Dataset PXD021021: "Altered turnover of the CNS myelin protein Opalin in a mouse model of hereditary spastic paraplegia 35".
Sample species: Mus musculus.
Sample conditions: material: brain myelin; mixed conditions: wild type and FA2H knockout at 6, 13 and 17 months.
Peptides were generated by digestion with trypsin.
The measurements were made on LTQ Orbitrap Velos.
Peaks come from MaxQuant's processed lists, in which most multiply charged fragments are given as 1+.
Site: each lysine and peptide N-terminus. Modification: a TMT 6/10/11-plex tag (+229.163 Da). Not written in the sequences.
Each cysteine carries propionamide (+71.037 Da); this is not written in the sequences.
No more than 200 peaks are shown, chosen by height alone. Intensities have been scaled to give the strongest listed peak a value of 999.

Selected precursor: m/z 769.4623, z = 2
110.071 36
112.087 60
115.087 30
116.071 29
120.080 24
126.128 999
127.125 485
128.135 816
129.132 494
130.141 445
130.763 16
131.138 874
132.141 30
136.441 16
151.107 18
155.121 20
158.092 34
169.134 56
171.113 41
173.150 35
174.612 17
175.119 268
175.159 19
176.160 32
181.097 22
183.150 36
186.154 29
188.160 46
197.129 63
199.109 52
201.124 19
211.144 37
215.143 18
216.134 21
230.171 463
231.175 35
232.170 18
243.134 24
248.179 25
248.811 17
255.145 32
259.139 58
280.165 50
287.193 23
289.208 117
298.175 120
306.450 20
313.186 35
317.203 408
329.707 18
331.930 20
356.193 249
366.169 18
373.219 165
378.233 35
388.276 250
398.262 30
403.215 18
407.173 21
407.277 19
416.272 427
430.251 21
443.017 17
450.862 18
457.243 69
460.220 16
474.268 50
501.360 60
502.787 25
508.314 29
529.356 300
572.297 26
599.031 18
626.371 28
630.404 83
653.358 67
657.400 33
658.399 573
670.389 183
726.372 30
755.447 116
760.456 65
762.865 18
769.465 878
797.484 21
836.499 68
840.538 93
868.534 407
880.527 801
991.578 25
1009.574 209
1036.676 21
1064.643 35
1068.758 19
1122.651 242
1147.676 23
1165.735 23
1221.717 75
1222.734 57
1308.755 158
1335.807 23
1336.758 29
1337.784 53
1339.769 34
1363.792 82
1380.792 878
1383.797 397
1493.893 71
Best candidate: SVIEPLPVTPTR
Estimated confidence: confident, 99%
Calculated monoisotopic mass: 1536.9078 Da; Bonds covered: 9 of 11; Protein match: Serine/threonine-protein kinase PAK 1 (Pak1, O88643); Protein's organism: Mus musculus; Measured neutral mass: 1536.910 Da
Fragment annotation: Imm-R-NH3 at 112.087; reporter ion at 126.128; reporter ion at 127.125; reporter ion at 128.135; reporter ion at 129.132; reporter ion at 130.141; reporter ion at 131.138; reporter ion 13C at 132.141; y1-NH3 at 158.092; int PV-CO at 169.134; int TP-CO at 171.113; y1 at 175.119; int TP-H2O at 181.097; int PL-CO at 183.150; int PV at 197.129; int TP at 199.109; int VT at 201.124; int PL at 211.144; whole tag at 230.171; whole tag 13C at 231.175; int IE at 243.134; y2-NH3 at 259.139; int PVT-H2O at 280.165; a1 at 289.208; int PVT at 298.175; b1 at 317.203; y3-NH3 at 356.193; y3 at 373.219; a2 at 388.276; b2-H2O at 398.262; b2 at 416.272; y4-NH3 at 457.243; y4 at 474.268; a3 at 501.360; int PLPVT at 508.314; b3 at 529.356; a4 at 630.404; y6-NH3 at 653.358; b4 at 658.399; y6 at 670.389; b5 at 755.447; precursor-H2O^2 at 760.456; precursor^2 at 769.465; a6 at 840.538; b6 at 868.534; y8 at 880.527; y9 at 1009.574; y10 at 1122.651; y11 at 1221.717; a11 at 1335.807; b11 at 1363.792